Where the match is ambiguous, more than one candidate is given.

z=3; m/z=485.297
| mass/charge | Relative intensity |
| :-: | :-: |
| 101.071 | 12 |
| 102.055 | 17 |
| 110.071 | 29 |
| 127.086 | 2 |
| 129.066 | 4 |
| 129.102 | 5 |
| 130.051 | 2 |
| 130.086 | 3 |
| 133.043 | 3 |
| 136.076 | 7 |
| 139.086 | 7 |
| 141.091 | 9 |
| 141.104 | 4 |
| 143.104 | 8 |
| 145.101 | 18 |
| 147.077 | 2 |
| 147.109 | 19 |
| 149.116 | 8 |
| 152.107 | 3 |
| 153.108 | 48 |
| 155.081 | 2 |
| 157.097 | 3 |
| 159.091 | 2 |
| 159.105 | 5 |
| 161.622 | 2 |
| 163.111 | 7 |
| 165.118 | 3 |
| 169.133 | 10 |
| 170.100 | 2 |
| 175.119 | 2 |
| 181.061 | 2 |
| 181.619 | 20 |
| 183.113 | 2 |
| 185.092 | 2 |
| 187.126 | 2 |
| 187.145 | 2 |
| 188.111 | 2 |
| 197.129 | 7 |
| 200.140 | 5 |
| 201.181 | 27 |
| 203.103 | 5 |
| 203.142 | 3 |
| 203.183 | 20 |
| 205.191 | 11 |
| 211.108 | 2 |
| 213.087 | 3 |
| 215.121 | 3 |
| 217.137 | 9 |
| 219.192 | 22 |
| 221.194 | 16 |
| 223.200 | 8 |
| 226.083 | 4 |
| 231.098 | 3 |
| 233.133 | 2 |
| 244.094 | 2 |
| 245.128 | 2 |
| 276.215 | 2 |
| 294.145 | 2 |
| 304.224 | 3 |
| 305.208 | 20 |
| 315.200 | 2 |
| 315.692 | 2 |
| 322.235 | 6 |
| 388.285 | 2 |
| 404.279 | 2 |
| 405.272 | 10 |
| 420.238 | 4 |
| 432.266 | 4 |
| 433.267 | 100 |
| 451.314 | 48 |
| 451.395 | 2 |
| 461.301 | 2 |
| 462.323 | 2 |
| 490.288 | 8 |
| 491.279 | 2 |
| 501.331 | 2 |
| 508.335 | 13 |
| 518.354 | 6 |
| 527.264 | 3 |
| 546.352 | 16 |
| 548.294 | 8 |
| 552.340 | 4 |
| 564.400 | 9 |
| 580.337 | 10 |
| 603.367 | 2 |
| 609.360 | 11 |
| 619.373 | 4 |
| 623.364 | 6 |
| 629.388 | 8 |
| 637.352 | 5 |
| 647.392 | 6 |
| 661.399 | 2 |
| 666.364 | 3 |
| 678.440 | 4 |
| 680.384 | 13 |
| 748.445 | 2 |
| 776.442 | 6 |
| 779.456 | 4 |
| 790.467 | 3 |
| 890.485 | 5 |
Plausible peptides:
- (itraq8)-QLTENLK(itraq8) - confident, 98%
Modified residues: an iTRAQ 8-plex tag on the N-terminus and an iTRAQ 8-plex tag on K7
Backbone bonds with an ion: 6 of 6
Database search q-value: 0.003
Observed mass: 1452.869 Da
Stretches of unproven order: none
What each peak is: 101.071 imm Q; 102.055 imm E; 305.208 cleaved tag; 405.272 a1; 433.267 b1; 451.314 y1; 518.354 a2; 546.352 b2; 564.400 y2; 629.388 b3-H2O; 647.392 b3; 678.440 y3; 748.445 a4; 776.442 b4; 790.467 y4-NH3; 890.485 b5

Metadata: The sample originates from Capra hircus. Sample conditions: strain: Anhui white goat; material: ovary; itraq mix: prepubertal and pubertal ovaries. Digestion was done with trypsin. The peptides were measured on Q Exactive HF.